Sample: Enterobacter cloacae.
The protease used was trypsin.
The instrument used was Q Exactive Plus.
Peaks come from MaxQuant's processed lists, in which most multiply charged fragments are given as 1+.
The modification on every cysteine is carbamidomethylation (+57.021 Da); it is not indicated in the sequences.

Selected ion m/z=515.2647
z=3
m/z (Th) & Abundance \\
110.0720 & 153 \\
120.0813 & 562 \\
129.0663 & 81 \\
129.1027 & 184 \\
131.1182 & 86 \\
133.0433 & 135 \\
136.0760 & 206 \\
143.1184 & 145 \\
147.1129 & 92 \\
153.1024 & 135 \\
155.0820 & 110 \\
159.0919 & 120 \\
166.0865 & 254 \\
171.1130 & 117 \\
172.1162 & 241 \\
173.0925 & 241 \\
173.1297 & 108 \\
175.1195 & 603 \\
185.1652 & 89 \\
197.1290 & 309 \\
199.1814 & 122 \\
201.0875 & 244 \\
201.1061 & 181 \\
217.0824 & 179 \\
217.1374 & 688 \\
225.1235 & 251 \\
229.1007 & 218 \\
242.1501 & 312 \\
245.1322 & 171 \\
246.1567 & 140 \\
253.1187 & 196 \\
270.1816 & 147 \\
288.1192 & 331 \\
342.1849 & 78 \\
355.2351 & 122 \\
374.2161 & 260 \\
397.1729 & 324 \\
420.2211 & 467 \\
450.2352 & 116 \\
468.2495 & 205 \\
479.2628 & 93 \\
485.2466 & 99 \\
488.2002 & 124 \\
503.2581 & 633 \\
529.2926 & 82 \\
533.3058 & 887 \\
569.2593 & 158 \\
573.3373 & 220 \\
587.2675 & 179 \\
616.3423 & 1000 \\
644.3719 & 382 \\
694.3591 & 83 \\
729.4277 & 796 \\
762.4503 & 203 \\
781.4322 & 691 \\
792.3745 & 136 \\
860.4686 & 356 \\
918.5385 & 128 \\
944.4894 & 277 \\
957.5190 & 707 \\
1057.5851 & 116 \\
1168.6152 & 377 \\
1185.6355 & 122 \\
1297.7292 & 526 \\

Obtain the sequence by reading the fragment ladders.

The precursor at m/z 515.2647 with charge 3+ has a neutral mass of 1542.772 Da.

Starting from water plus a proton (19.018), the y series reads from the C-terminus:
y1 175.1195: +156.1017 = R
y2 246.1567: +71.0372 = A
y3 374.2161: +128.0594 = Q
y4 503.2581: +129.0420 = E
y5 616.3423: +113.0842 = L/I
y6 729.4277: +113.0854 = L/I
y7 860.4686: +131.0409 = M
y8 957.5190: +97.0504 = P
Difference between MH+ and the last y ion: 586.26 = residues left unassigned

b ions: N-terminus first, starting mass one proton (1.007):
b2 201.0875: +200.0802 = a gap that could be A + E
b? 488.2002: +287.1127 = a gap that could be T + W
b? 587.2675: +99.0673 = V

These steps get as far as <200.0802><287.1127>VPMLLEQAR, leaving the gaps open. I and L are not distinguished.

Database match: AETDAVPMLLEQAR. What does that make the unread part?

AE accounts for the 200.0802 gap (calc. 200.080).
TDA accounts for the 287.1127 gap (calc. 287.112).
The whole peptide comes to 1542.771 Da, against 1542.772 measured.

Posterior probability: 99%
Peak identities: y1 at 175.12 | y2 at 246.16 | y3 at 374.22 | y4 at 503.26 | y5 at 616.34 | y6 at 729.43 | y7 at 860.47 | y8 at 957.52 | y8^2 at 479.26 | b2 at 201.09 | b5 at 488.20 | b6 at 587.27 | y4-H2O at 485.25 | b6-H2O at 569.26 | a2 at 173.09 | internal TDA at 288.12 | internal PML at 342.18